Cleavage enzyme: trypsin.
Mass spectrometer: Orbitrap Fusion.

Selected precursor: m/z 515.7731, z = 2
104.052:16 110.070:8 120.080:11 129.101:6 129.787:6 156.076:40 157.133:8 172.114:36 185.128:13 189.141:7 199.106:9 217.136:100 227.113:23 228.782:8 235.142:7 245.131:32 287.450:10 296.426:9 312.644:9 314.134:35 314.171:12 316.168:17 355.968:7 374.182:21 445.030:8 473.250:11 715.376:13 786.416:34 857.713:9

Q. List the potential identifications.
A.
1. MLALEVFAH (high)

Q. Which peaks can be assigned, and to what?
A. 104.05 immonium M; 110.07 immonium H; 120.08 immonium F; 156.08 y1; 157.13 int. LA-CO; 185.13 int. LA; 217.14 a2; 227.11 y2; 245.13 b2; 314.17 int. ALE; 316.17 b3; 374.18 y3; 473.25 y4; 715.38 y6; 786.42 y7

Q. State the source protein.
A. Heat shock 70 kDa protein 12B (Hspa12b, Q9CZJ2), residues 167 to 175.